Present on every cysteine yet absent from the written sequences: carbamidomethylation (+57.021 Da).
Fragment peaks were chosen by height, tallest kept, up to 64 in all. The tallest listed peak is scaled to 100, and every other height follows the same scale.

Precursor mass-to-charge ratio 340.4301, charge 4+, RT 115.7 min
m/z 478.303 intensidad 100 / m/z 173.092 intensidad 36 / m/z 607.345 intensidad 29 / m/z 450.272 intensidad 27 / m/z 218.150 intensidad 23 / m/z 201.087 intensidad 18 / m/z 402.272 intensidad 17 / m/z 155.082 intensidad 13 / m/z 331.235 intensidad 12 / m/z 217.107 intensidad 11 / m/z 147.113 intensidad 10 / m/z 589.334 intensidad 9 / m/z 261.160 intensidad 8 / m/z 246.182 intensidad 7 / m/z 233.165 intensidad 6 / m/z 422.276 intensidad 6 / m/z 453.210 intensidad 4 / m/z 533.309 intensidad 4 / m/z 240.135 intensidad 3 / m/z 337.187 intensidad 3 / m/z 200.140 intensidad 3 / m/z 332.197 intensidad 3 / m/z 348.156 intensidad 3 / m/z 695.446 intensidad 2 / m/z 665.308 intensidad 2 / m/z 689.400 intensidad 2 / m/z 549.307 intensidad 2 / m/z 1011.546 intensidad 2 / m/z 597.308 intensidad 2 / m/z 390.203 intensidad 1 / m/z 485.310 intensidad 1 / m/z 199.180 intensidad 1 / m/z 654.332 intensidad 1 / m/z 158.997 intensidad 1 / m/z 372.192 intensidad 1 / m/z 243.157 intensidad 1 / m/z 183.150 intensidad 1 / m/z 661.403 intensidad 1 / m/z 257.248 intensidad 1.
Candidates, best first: {"LSM(+15.99)LEIKDEHK": "low, 45%", "NKVDFM(+15.99)EFLAK at M+1": "very low, 10%"}
Fragment matches for the first candidate:
m/z 478.303 intensidad 100 [?] / m/z 173.092 intensidad 36 [?] / m/z 607.345 intensidad 29 [?] / m/z 450.272 intensidad 27 [?] / m/z 218.150 intensidad 23 [?] / m/z 201.087 intensidad 18 [?] / m/z 402.272 intensidad 17 [?] / m/z 155.082 intensidad 13 [?] / m/z 331.235 intensidad 12 [?] / m/z 217.107 intensidad 11 [?] / m/z 147.113 intensidad 10 [y1] / m/z 589.334 intensidad 9 [?] / m/z 261.160 intensidad 8 [?] / m/z 246.182 intensidad 7 [?] / m/z 233.165 intensidad 6 [?] / m/z 422.276 intensidad 6 [?] / m/z 453.210 intensidad 4 [?] / m/z 533.309 intensidad 4 [?] / m/z 240.135 intensidad 3 [?] / m/z 337.187 intensidad 3 [?] / m/z 200.140 intensidad 3 [?] / m/z 332.197 intensidad 3 [?] / m/z 348.156 intensidad 3 [b3] / m/z 695.446 intensidad 2 [?] / m/z 665.308 intensidad 2 [?] / m/z 689.400 intensidad 2 [?] / m/z 549.307 intensidad 2 [?] / m/z 1011.546 intensidad 2 [y8] / m/z 597.308 intensidad 2 [?] / m/z 390.203 intensidad 1 [?] / m/z 485.310 intensidad 1 [?] / m/z 199.180 intensidad 1 [?] / m/z 654.332 intensidad 1 [?] / m/z 158.997 intensidad 1 [?] / m/z 372.192 intensidad 1 [?] / m/z 243.157 intensidad 1 [?] / m/z 183.150 intensidad 1 [?] / m/z 661.403 intensidad 1 [?] / m/z 257.248 intensidad 1 [?].

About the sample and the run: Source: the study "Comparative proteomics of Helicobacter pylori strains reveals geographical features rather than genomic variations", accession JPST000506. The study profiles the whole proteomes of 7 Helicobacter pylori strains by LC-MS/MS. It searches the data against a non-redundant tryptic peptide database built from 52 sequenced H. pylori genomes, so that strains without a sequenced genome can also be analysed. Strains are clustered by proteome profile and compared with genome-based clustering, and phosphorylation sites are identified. Recorded for this sample: organism: Helicobacter pylori. Proteolysis was carried out with trypsin.